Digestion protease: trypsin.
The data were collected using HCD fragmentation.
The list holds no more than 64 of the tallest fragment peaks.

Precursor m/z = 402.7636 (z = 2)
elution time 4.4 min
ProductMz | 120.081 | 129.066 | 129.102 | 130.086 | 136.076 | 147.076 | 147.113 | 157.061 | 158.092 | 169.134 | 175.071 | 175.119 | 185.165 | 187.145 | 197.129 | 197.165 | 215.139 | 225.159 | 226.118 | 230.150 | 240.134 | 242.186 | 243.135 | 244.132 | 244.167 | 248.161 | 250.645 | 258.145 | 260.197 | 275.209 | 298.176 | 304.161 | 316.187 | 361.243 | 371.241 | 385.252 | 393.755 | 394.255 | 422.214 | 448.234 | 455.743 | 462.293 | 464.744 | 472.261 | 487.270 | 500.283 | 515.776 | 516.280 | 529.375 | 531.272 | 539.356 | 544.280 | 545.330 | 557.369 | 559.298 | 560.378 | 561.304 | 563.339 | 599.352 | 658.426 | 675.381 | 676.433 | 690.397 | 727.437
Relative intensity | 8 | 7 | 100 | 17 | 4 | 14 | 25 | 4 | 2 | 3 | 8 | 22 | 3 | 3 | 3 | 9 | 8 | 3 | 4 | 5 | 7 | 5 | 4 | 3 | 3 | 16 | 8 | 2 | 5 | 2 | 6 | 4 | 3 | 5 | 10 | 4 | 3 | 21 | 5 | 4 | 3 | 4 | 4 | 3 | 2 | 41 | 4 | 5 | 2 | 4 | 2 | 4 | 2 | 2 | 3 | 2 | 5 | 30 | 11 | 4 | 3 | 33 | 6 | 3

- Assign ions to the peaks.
  147.113 y1 | 248.161 y2 | 361.243 y3 | 462.293 y4 | 563.339 y5 | 242.186 b2 | 557.369 b5 | 129.102 y1-H2O | 130.086 y1-NH3 | 230.150 y2-H2O | 545.330 y5-H2O | 225.159 b2-NH3 | 539.356 b5-H2O | 529.375 a5 | 393.755 prec-H2O 2+ | 298.176 int. LTT-H2O | 316.187 int. LTT

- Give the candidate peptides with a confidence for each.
  1. KLTTITK, probability 99%

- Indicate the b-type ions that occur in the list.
  b2 and b5.